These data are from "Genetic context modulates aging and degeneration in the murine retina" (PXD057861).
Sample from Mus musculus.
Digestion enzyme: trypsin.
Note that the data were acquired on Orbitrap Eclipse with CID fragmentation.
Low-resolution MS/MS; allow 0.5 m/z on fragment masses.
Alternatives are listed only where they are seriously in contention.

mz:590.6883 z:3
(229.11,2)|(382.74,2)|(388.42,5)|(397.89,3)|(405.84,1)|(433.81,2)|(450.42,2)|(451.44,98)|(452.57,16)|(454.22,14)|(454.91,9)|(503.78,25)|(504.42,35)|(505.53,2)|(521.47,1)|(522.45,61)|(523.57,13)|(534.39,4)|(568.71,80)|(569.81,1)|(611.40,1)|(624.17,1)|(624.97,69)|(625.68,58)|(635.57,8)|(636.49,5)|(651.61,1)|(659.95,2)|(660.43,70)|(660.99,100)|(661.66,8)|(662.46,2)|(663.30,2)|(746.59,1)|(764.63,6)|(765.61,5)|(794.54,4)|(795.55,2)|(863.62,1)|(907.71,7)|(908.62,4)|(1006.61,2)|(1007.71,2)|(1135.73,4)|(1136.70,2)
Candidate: [TMTpro]-VMQMLVELAK[TMTpro]
Match confidence: almost certain, 99%
Mods: a TMTpro tag on the N-terminus and a TMTpro tag on K10 | Precursor mass error: -0.5 ppm | Share of listed intensity explained: 66% | Cleavages seen: 6 of 9 | Neutral mass: 1769.043 Da | Cleavage: one end was not made by the enzyme | Order not fixed by the main ion series: V1-M4
Ions assigned: 451.44 y1 | 522.45 y2 | 635.57 y3 | 764.63 y4 | 863.62 y5 | 794.54 b4 | 397.89 b4(2+) | 907.71 b5 | 454.22 b5(2+) | 1006.61 b6 | 503.78 b6(2+) | 1135.73 b7 | 568.71 b7(2+) | 624.97 b8(2+) | 660.43 b9(2+) | 452.57 y1 isotope | 523.57 y2 isotope | 795.55 b4 isotope | 908.62 b5 isotope | 1136.70 b7 isotope